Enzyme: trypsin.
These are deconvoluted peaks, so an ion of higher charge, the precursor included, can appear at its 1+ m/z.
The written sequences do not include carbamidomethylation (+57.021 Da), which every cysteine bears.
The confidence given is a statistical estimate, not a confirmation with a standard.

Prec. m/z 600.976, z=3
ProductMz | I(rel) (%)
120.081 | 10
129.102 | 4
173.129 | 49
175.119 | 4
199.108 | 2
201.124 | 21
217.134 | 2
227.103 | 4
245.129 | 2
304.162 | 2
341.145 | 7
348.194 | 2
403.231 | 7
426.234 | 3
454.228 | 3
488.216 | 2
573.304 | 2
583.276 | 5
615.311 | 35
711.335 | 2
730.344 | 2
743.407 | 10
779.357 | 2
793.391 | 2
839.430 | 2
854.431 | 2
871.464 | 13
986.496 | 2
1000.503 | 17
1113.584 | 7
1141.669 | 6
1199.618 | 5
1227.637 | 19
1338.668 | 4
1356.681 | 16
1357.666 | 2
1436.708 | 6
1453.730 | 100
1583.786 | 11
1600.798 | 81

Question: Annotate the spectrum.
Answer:
175.119,y1
304.162,y2
403.231,y3
615.311,y5
743.407,y6
871.464,y7
1000.503,y8
1113.584,y9
1227.637,y10
1356.681,y11
1453.730,y12
1600.798,y13
201.124,b2
348.194,b3
854.431,y7-NH3
1338.668,y11-H2O
1436.708,y12-NH3
1583.786,y13-NH3
173.129,a2
199.108,int. PE-CO
217.134,int. FP-CO
227.103,int. PE
245.129,int. FP
341.145,int. PEN
454.228,int. PENL
488.216,int. FPEN
583.276,int. PENLE
711.335,int. PENLEQ
120.081,imm(F)

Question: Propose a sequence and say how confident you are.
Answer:
* TVFPENLEQKPDVER	0.99

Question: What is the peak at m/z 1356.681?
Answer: Peak m/z 1356.681 -> y11: the last 11 residues (ENLEQKPDVER), charge 1+.

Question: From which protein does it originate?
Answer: Flavin-containing monooxygenase (LOC113494838, A0A7E5VLR0, Trichoplusia ni), residues 228 to 242.

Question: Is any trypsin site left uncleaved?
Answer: No missed sites.

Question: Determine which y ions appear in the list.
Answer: y1, y2, y3, y5, y6, y7, y8, y9, y10, y11, y12 and y13.